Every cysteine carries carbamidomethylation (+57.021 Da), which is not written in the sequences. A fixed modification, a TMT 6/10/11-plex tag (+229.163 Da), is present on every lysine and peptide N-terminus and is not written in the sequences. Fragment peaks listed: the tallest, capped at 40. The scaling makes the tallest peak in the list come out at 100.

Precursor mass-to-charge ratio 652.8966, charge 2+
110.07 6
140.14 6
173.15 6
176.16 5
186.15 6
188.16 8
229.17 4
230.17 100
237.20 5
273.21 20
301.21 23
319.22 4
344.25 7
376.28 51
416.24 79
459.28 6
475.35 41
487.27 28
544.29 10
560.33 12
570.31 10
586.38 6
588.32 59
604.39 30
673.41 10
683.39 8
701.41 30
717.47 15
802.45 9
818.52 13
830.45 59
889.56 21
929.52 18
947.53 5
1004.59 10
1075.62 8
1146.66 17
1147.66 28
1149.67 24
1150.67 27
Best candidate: AN[+0.9840]ATIEVK
Confidence in the match: 0.99
Modified residues: deamidation on N2 | From protein: Neuroplastin (Nptn, P97300) | Precursor neutral mass: 1303.779 Da
Fragment matches: 376.28 y(1); 475.35 y(2); 604.39 y(3); 717.47 y(4); 818.52 y(5); 889.56 y(6); 1004.59 y(7); 301.21 b(1); 416.24 b(2); 487.27 b(3); 588.32 b(4); 701.41 b(5); 830.45 b(6); 929.52 b(7); 586.38 y(3)-18; 570.31 b(4)-18; 683.39 b(5)-18; 273.21 a(1); 459.28 a(3); 560.33 a(4); 673.41 a(5); 802.45 a(6); 230.17 tag ion

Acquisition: The sample derives from Mus musculus.